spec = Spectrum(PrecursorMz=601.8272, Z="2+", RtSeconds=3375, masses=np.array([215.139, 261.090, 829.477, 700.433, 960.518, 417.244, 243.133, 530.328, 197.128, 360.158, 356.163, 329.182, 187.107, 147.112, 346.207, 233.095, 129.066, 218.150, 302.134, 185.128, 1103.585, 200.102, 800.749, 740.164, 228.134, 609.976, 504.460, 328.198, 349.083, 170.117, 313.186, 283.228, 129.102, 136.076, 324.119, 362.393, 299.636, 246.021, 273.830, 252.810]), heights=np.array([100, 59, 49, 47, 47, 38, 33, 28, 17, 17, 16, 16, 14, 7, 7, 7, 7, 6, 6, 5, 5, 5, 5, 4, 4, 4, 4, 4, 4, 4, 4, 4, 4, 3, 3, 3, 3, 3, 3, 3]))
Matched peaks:
147.112	y_1 +K
218.150	y_2 +A
346.207	y_3 +Q
417.244	y_4 +A
530.328	y_5 +L
700.433	y_7 +VA
829.477	y_8 +E
960.518	y_9 +M
243.133	b_2 +EI
129.102	y_1-H2O
328.198	y_3-H2O
329.182	y_3-NH3
356.163	b_3-H2O
215.139	a_2
185.128	int(AL)
200.102	int(AQ)
233.095	int(ME-CO)
261.090	int(ME)
313.186	int(LAQ)
360.158	int(MEV)
What it could be:
1) EIMEVALAQAK	99%
Modified residues: none
Theoretical neutral mass: 1201.6377 Da
Matched intensity: 83%
Bonds covered: 8 of 10
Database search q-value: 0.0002
Observed mass: 1201.640 Da
Stretches of unproven order: E1-I2, V5-A6

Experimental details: The specimen is from Candidatus Thiodictyon syntrophicum str. Cad16. Conditions of this sample: strain: Cad16T; genome: GCA_002813775.1; material: cells from in situ dialysis bag culture; medium: autotrophic Pfennig's medium II; setting: Lake Cadagno chemocline, in situ. Proteolysis: trypsin. The peptide ions were fragmented by HCD; the mass spectrometer was Q Exactive.